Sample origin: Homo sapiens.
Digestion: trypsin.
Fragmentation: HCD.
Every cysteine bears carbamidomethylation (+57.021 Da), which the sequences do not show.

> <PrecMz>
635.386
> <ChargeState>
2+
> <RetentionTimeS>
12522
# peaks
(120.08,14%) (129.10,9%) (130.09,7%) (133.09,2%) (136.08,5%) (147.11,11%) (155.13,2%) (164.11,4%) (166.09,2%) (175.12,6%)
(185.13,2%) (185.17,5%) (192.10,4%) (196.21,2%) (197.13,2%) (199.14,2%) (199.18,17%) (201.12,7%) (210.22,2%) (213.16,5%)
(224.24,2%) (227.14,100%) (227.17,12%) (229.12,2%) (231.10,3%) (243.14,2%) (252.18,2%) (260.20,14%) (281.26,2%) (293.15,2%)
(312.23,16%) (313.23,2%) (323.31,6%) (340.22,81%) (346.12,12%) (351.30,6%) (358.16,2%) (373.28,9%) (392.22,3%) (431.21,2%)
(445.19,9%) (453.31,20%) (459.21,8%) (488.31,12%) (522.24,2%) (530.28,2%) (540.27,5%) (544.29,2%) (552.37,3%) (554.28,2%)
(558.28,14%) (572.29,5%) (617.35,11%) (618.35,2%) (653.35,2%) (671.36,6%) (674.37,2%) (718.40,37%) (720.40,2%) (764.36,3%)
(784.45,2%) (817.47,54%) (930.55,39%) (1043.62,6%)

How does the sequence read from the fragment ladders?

Precursor record: m/z 635.386 | charge 2+ | neutral mass 1268.757 Da.

Reading from the C-terminal end, the y series starts at water plus a proton (19.018):
y1 147.11: +128.09 = K
y2 260.20: +113.09 = L/I
y3 373.28: +113.08 = L/I
y4 488.31: +115.03 = D
y5 617.35: +129.04 = E
y6 718.40: +101.05 = T
y7 817.47: +99.07 = V
y8 930.55: +113.08 = L/I
y9 1043.62: +113.07 = L/I
Last y ion to whole peptide (MH+): 226.14 = unidentified residues

b fragments, read from the N-terminus, starting with one proton (1.007):
b(n) 227.14: +226.13 = unidentified residues
b(n) 340.22: +113.08 = L/I
b(n) 453.31: +113.09 = L/I
b(n) 552.37: +99.06 = V

Sequence with mass gaps: (226.13 Da)LLVTEDLLK. Leu and Ile weigh the same, so both are written L.

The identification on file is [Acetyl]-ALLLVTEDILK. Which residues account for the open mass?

226.13: [Acetyl]-AL, 226.132 by calculation
Peptide mass: 1268.759 Da (calculated).

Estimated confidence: 0.99
Fragment assignments:
b2: 227.14
b3: 340.22
y7: 817.47
y8: 930.55
y6: 718.40
b4: 453.31
a3: 312.23
y2: 260.20
y4: 488.31
int. TED: 346.12
y5: 617.35
y1: 147.11
y3: 373.28
y1-H2O: 129.10
int. VTED: 445.19
int. TEDI: 459.21
y1-NH3: 130.09
int. VT: 201.12
y9: 1043.62
int. LV-CO: 185.17
int. LV: 213.16
int. TE: 231.10
b5: 552.37
a2: 199.14
int. DI: 229.12
int. EDI: 358.16